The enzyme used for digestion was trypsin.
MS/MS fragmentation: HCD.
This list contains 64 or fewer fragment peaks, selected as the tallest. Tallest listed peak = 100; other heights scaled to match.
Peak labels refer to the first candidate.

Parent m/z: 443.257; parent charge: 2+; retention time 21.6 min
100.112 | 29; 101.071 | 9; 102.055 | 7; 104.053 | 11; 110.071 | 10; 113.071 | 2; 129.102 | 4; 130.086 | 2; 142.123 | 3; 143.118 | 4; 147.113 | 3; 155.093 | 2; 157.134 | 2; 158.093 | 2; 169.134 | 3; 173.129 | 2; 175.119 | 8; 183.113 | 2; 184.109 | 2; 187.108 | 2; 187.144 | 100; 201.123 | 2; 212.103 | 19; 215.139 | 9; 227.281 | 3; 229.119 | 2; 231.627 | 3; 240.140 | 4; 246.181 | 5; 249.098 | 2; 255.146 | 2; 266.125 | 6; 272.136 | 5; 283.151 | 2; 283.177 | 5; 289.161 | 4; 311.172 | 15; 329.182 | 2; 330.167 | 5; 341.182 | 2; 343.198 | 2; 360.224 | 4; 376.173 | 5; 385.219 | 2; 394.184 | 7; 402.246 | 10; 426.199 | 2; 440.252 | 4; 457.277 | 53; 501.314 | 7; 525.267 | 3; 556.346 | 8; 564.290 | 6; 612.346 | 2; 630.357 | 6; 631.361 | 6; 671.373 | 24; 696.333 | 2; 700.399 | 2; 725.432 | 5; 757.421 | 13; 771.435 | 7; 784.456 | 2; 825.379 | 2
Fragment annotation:
a2 187.14
y4 457.28
y6 671.37
int. PN 212.10
int. VPN 311.17
b2 215.14
y5 556.35
b3 330.17
y2 246.18
y4-17 440.25
y1-18 129.10
y3 360.22
y1 147.11
y3-17 343.20
y1-17 130.09
int. DVPN 426.20
int. LD-28 201.12
int. LD 229.12
y7 784.46
int. PN-28 184.11
Top candidate: TLDVPNVK (confidence 0.99)
Mods: none
Molecular formula: C39H68N10O13
Calculated monoisotopic mass: 884.4967 Da
Backbone bonds with an ion: 7 of 7
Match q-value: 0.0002
Precursor neutral mass: 884.499 Da
Cleavage: one end was not made by the enzyme
Residues whose order the peaks leave open: none